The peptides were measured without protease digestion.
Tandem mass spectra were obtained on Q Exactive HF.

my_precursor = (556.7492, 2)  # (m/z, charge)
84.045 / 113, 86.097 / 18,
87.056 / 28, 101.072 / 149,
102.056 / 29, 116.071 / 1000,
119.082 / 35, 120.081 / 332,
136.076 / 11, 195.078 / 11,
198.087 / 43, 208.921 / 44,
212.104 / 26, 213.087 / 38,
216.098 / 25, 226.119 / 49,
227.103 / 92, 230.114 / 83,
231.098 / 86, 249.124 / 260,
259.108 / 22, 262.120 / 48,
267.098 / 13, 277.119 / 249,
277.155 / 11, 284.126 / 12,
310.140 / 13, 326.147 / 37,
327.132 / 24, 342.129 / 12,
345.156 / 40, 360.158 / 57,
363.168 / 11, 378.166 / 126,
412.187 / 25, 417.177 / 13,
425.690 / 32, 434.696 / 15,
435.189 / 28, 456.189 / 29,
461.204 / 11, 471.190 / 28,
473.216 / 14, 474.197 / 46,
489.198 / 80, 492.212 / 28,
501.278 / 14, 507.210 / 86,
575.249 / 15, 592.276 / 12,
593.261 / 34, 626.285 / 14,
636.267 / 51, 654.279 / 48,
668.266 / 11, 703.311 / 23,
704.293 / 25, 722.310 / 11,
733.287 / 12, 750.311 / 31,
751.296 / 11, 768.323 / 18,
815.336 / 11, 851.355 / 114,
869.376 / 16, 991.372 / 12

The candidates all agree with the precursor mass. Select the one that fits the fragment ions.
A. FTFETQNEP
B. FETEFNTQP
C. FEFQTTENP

B, namely FETEFNTQP. Series b and y, matched ions: 3 for A, 7 for B and 3 for C.

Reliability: high, 99%
Interpreted peaks:
immonium E-H2O 84.045
immonium N 87.056
immonium Q 101.072
immonium E 102.056
y1 116.071
immonium F 120.081
NT-H2O internal 198.087
TQ-H2O internal 212.104
ET-H2O internal 213.087
NT internal 216.098
y2-H2O 226.119
y2-NH3 227.103
TQ internal 230.114
ET internal 231.098
a2 249.124
b2-H2O 259.108
FN internal 262.120
b2 277.119
FNT-H2O internal 345.156
b3-H2O 360.158
FNT internal 363.168
b3 378.166
b4-H2O 489.198
TEFN internal 492.212
b4 507.210
a5 626.285
b5-H2O 636.267
b5 654.279
b6-H2O 750.311
b6-NH3 751.296
b6 768.323
b7-H2O 851.355
b7 869.376